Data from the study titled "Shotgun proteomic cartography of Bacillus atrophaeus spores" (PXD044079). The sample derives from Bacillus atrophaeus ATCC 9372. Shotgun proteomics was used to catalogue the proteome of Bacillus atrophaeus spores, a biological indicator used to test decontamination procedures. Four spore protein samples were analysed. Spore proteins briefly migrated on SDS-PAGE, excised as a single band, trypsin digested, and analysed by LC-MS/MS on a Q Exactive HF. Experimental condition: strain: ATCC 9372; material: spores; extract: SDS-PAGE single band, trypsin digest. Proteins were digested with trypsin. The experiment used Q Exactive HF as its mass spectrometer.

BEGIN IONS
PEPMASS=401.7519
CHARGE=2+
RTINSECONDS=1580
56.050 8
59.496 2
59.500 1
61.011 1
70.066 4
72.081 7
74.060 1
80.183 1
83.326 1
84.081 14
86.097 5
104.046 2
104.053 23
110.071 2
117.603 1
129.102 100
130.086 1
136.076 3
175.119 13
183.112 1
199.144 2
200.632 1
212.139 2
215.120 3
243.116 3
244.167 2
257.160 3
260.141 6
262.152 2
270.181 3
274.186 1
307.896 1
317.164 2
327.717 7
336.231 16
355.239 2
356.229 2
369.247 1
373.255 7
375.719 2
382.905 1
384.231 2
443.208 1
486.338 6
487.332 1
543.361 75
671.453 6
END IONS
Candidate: MKGIVVR
How sure: almost certain, 99%
Modified residues: none | Formula: C35H67N11O8S | Calculated mass: 801.4895 Da | Error: -0.3 ppm | Intensity explained: 57% | Backbone bonds with an ion: 6 of 6 | Protein match: Quaternary amine transport ATP-binding protein (BATR1942_20135, A0ABM5M468) | Taxon: Bacillus atrophaeus | Order taken from the database: none
Peak annotations: 543.361 (y5) | 104.053 (imm. M) | 336.231 (y6++) | 84.081 (imm. K-NH3) | 175.119 (y1) | 373.255 (y3) | 327.717 (y6-NH3++) | 72.081 (imm. V) | 486.338 (y4) | 671.453 (y6) | 260.141 (b2) | 86.097 (imm. L/I) | 243.116 (b2-NH3) | 270.181 (GIV internal) | 257.160 (y2-NH3) | 356.229 (y3-NH3) | 199.144 (VV internal) | 317.164 (b3) | 274.186 (y2) | 369.247 (GIVV internal)